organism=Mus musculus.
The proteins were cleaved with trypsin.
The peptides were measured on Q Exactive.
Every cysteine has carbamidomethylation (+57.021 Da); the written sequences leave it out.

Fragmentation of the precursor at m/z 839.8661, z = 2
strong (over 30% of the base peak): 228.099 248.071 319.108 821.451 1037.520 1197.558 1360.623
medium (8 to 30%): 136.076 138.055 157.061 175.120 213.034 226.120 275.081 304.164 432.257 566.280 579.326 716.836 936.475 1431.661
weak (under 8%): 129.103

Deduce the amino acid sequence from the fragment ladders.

The precursor has m/z 839.8661 and charge 2+, which gives a neutral mass of 1677.718 Da.

y ladder as read from the C-terminus, with water plus a proton (19.018) as the base:
y1 175.120: +156.102 = R
y2 304.164: +129.044 = E
y3 432.257: +128.093 = K
y4 579.326: +147.069 = F
y6 821.451: +242.125 = perhaps E + L/I, or K + N (order unknown)
y7 936.475: +115.024 = D
y8 1037.520: +101.045 = T
y9 1197.558: +160.038 = C(+57.02)
y10 1360.623: +163.065 = Y
y11 1431.661: +71.038 = A
Gap from the last y ion to MH+: 247.06 = perhaps C(+57.02) + S (order unknown)

b ladder (N-terminus first), start = proton (1.007):
b2 248.071: +247.064 = perhaps C(+57.02) + S (order unknown)
b3 319.108: +71.037 = A

Sequence with mass gaps: [247.064]AYCTD[242.125]FKER.

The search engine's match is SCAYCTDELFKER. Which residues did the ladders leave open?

247.064 = SC[+57.0215] (calculated 247.063)
242.125 = EL (calculated 242.127)
Total: 1677.713 Da calculated, 1677.718 Da from the precursor.

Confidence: 99%
Annotation: {"175.120": "y1", "304.164": "y2", "432.257": "y3", "579.326": "y4", "821.451": "y6", "936.475": "y7", "1037.520": "y8", "1197.558": "y9", "1360.623": "y10", "1431.661": "y11", "248.071": "b2", "319.108": "b3", "136.076": "Imm-Y"}